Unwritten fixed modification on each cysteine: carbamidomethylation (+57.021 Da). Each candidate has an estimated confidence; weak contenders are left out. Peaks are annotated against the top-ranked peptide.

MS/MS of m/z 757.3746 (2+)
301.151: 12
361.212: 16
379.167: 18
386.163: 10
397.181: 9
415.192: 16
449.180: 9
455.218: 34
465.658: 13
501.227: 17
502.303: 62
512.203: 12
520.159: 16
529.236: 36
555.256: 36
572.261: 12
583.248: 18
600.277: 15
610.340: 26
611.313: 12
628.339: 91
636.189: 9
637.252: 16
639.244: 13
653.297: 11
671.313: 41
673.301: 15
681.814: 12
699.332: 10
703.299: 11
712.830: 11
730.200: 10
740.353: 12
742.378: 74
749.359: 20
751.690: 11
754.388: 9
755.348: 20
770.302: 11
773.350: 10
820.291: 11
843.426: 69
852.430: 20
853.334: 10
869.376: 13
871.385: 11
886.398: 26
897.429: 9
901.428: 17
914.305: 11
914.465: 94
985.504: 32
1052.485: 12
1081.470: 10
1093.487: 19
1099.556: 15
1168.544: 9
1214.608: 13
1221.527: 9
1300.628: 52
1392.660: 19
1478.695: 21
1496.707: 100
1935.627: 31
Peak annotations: 628.339 y6, 742.378 y7 +N, 843.426 y8 +T, 914.465 y9 +A, 985.504 y10 +A, 1099.556 y11 +N, 1300.628 y13 +SN, 301.151 b3 +VNS, 415.192 b4 +N, 529.236 b5 +N, 600.277 b6 +A, 671.313 b7 +A, 886.398 b9 +TN, 611.313 y6-NH3, 897.429 y9-NH3, 699.332 y14-NH3++, 397.181 b4-H2O, 512.203 b5-NH3, 583.248 b6-NH3, 653.297 b7-H2O, 869.376 b9-NH3
Possible sequences:
- VNSNNAATNPNGVNK - 0.99
Modifications: none | Calculated monoisotopic mass: 1512.7281 Da | Precursor error: +4.3 ppm | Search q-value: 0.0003 | Protein: Outer membrane protein beta-barrel domain-containing protein (Fjoh_1311, A5FKD0) | Location: 268-282 | Protein's organism: Flavobacterium johnsoniae | Observed mass: 1512.735 Da | Order not fixed by the main ion series: V1-N2, P10-K15

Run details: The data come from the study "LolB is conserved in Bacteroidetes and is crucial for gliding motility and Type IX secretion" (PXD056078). Derived from Flavobacterium johnsoniae. The digestion used trypsin. Spectra from timsTOF Pro.